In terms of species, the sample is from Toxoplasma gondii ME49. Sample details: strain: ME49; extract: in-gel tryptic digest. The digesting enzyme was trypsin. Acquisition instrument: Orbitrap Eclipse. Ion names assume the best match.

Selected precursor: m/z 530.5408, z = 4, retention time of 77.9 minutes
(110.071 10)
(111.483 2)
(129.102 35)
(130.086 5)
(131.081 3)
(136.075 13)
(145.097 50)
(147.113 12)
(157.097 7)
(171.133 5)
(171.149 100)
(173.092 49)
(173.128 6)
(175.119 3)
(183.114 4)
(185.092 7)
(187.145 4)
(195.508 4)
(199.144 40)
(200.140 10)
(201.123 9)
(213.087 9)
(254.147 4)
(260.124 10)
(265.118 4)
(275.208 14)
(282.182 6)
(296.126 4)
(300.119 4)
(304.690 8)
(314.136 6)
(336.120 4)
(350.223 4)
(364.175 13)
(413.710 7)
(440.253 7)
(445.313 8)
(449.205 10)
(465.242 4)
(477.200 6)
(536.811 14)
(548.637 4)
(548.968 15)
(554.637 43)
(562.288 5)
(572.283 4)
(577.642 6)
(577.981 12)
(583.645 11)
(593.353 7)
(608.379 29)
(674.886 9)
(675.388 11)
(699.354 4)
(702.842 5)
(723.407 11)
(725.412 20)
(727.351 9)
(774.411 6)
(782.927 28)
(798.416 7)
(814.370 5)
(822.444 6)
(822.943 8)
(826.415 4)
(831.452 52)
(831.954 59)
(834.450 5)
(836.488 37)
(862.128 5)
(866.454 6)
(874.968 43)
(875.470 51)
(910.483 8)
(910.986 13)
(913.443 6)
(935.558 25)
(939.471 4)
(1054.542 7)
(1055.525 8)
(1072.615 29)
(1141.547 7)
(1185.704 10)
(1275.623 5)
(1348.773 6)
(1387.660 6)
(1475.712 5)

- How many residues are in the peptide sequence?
  19 residues.

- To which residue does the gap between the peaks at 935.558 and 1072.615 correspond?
  Between the peaks lies a gap of 137.057, matching histidine (H), for which the residue mass is 137.059.

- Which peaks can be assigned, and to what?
  a2 = 171.149, y14^2 isotope = 831.954, y14^2 = 831.452, y15^2 isotope = 875.470, int(TA-CO) = 145.097, int(TA) = 173.092, y14^3 = 554.637, y15^2 = 874.968, b2 = 199.144, y7 = 836.488, y1-H2O = 129.102, y9 = 1072.615, y5 = 608.379, y13^2 = 782.927, y8 = 935.558, y12^2 = 725.412, y9^2 = 536.811, y2 = 275.208, y16^2 isotope = 910.986, immonium Y = 136.075, y1 = 147.113, y11^2 isotope = 675.388, y6 = 723.407, y15^3 = 583.645, int(TAS) = 260.124, y10 = 1185.704, int(IDYG) = 449.205, immonium H = 110.071, int(PD) = 213.087, y11^2 = 674.886, int(VT) = 201.123, y4 = 445.313, y14-NH3^2 = 822.943, y5^2 = 304.690, y16^2 = 910.483, y10^2 = 593.353, int(SP) = 185.092, b5-H2O = 440.253, int(SP-CO) = 157.097, y14-H2O^2 = 822.444, y13-NH3^2 = 774.411, y11 = 1348.773, int(VT-CO) = 173.128, int(PDTY) = 477.200, int(PDT) = 314.136, y15-NH3^2 = 866.454, b3-H2O = 282.182, y1-NH3 = 130.086, int(PDT-H2O) = 296.126, int(SPD) = 300.119, int(VT-H2O) = 183.114, int(DYG) = 336.120, int(TY) = 265.118

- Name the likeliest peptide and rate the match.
  1. VVTASPDTYLHVIDYGLKK, 0.99

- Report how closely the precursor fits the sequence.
  The deviation from the calculated m/z of 530.5413 is -0.9 ppm.

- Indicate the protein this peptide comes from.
  Formate-nitrite transporter 1 (TGME49_209800, A0A125YSC7), residues 2 to 20.

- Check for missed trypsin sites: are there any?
  The sequence shows 1: after K18.

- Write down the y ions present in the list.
  y1, y2, y4, y5, y6, y7, y8, y9, y10, y11, y12, y13, y14, y15 and y16.